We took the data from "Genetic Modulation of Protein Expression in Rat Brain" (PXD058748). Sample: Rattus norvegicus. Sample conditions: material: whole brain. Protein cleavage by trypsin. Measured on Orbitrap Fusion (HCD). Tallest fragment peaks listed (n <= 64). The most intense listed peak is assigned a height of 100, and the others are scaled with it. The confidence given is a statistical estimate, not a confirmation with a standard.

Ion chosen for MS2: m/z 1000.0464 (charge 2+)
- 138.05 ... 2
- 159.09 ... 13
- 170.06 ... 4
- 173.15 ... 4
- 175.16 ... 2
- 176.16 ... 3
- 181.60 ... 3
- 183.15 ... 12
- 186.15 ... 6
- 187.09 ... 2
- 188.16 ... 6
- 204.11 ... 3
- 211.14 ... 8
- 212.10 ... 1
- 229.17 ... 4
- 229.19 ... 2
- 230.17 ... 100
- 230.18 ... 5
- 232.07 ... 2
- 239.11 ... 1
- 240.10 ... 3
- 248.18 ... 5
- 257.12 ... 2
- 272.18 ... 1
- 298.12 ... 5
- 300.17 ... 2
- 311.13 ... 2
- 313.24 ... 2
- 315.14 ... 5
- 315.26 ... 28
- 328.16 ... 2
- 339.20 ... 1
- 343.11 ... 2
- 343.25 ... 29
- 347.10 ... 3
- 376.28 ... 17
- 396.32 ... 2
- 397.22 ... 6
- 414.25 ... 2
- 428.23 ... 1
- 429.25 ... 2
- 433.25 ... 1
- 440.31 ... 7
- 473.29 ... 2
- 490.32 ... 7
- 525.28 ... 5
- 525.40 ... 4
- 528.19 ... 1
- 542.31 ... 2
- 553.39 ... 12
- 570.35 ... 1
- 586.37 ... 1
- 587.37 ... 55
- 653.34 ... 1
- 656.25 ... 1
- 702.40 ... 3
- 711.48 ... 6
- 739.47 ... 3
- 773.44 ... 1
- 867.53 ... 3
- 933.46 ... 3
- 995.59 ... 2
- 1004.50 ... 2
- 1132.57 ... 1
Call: [TMT6plex]-LPLWQQAC[Carbamidomethyl]ADPNK[TMT6plex]
Probability correct: 0.99
Also possible: none in contention
Calculated mass: 1998.0763 Da
Bond coverage: 12 of 12
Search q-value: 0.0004
Protein match: BAR/IMD domain-containing adapter protein 2 (Baiap2, Q6GMN2)
Location: 223-235
Labelled peaks: 230.17 [tag ion] | 587.37 [y3] | 343.25 [b1] | 315.26 [a1] | 376.28 [y1] | 159.09 [Imm-W] | 183.15 [int(PL-CO)] | 553.39 [b3] | 211.14 [int(PL)] | 440.31 [b2] | 490.32 [y2] | 711.48 [a4] | 397.22 [int(PLW)] | 525.28 [int(PLWQ)] | 315.14 [int(WQ)] | 525.40 [a3] | 739.47 [b4] | 347.10 [int(C[Carbamidomethyl]AD)] | 702.40 [y4] | 867.53 [b5] | 933.46 [y6] | 473.29 [y2-NH3] | 995.59 [b6] | 257.12 [int(QQ)] | 300.17 [int(LW)] | 328.16 [int(QQA)] | 1004.50 [y7] | 232.07 [int(AC[Carbamidomethyl])] | 428.23 [int(LWQ)] | 570.35 [y3-NH3] | 1132.57 [y8] | 773.44 [y5] | 653.34 [int(PLWQQ)] | 212.10 [int(PN)] | 272.18 [int(LW-CO)]